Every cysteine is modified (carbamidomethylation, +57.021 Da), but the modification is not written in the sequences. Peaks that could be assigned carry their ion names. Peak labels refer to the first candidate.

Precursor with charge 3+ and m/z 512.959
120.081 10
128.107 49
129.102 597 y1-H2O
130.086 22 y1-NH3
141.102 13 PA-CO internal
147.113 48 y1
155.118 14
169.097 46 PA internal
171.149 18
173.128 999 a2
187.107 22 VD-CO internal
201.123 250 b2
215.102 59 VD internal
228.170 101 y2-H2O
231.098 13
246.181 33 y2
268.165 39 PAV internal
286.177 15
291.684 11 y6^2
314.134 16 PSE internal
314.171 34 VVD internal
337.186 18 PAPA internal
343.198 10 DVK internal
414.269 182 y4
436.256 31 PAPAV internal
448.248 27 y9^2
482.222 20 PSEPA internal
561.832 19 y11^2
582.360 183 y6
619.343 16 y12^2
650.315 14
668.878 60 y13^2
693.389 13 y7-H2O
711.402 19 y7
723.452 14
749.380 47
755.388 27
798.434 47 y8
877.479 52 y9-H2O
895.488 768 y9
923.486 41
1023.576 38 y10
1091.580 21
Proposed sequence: TVVDVKPSEPAPAVK (99%)
Share of listed intensity explained: 93%
Backbone bonds with an ion: 11 of 14
Taxon: Sordaria macrospora
Cleavage: one end was not made by the enzyme

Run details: organism=Sordaria macrospora. The sample: strain: R19027 (wild type); genotype: wild type; genome: PRJNA391581; material: mycelium; time: 7 days; medium: BMM liquid medium; method: trypsin digestion, pH 8. The sample was digested using trypsin.